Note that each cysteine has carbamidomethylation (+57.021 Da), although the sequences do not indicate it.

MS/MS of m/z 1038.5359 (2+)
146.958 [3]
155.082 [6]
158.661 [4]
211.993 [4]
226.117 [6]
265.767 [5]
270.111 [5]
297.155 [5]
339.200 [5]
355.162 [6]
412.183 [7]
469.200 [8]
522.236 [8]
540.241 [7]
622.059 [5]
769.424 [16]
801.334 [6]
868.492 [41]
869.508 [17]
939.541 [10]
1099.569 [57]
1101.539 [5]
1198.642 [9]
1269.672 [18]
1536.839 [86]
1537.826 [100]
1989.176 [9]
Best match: GPAADGAPGLAVCAPGGAVAAVAR, highly likely, 90%
PTMs: only the fixed ones; Elemental formula: C88H146N28O28S; Monoisotopic mass: 2075.0582 Da; Taxon: Trichoplusia ni; Order not fixed by the main ion series: G1-P2, P8-L10, P15-R24
Labelled peaks:
146.958 [3] ?
155.082 [6] b(2)
158.661 [4] ?
211.993 [4] ?
226.117 [6] b(3)
265.767 [5] ?
270.111 [5] ?
297.155 [5] b(4)
339.200 [5] internal APGL
355.162 [6] internal PAAD
412.183 [7] b(5)
469.200 [8] b(6)
522.236 [8] b(7)-H2O
540.241 [7] b(7)
622.059 [5] ?
769.424 [16] ?
801.334 [6] ?
868.492 [41] y(10)
869.508 [17] ?
939.541 [10] y(11)
1099.569 [57] y(12)
1101.539 [5] ?
1198.642 [9] y(13)
1269.672 [18] y(14)
1536.839 [86] y(17)
1537.826 [100] ?
1989.176 [9] ?

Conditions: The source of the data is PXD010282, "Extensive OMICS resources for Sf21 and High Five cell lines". Species listed for the study: Spodoptera frugiperda and Trichoplusia ni. Sample details: strain: High Five; material: cells; extract: tryptic peptides, high pH reversed-phase prefractionated; method: MaxQuant Andromeda peak list, HCD FTMS. The proteins underwent trypsin digestion. Multiply charged fragments may be listed at their singly charged m/z, since the data were charge-deconvoluted.